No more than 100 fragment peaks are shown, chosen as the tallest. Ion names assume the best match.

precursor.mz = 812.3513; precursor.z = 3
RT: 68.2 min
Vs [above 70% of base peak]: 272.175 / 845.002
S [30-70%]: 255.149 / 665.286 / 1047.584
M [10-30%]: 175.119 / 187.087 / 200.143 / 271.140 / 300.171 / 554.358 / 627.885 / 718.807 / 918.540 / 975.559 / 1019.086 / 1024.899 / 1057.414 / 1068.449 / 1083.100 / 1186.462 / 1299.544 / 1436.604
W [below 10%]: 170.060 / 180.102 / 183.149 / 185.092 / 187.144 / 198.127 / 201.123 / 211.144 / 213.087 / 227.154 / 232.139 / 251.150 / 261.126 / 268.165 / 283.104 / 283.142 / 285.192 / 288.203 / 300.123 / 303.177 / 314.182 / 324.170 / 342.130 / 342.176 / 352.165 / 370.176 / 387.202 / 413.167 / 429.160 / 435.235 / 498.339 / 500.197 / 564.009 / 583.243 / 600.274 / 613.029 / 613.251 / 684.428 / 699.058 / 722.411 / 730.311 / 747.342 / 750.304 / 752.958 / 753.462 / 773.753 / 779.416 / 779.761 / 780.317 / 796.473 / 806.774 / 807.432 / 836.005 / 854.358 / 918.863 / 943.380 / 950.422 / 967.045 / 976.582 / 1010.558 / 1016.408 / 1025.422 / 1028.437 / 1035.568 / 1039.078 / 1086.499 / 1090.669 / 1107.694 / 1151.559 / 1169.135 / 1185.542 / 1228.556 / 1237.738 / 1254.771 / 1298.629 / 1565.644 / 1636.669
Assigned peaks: 272.175: a2, 665.286: y6, 1186.462: y10, 1299.544: y11, 175.119: y1, 1436.604: y12, 1068.449: y19 2+, 1057.414: y9, 300.171: b2, 718.807: y12 2+, 943.380: y8, 780.317: y7, 413.167: PDEA internal, 1565.644: y13, 1636.669: y14, 303.177: y3, 429.160: SPDE internal, 854.358: y15 2+, 342.130: PDE internal, 387.202: b3, 1016.408: y18-NH3 2+, 232.139: y2
Possible identities:
#1 WISPDEAAEHLENYDGC(pam)MAGR - moderate
Observed mass: 2434.032 Da

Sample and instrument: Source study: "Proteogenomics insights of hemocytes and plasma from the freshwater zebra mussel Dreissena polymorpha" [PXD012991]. Sample from Dreissena polymorpha. The digest was prepared with trypsin. Run on Q Exactive.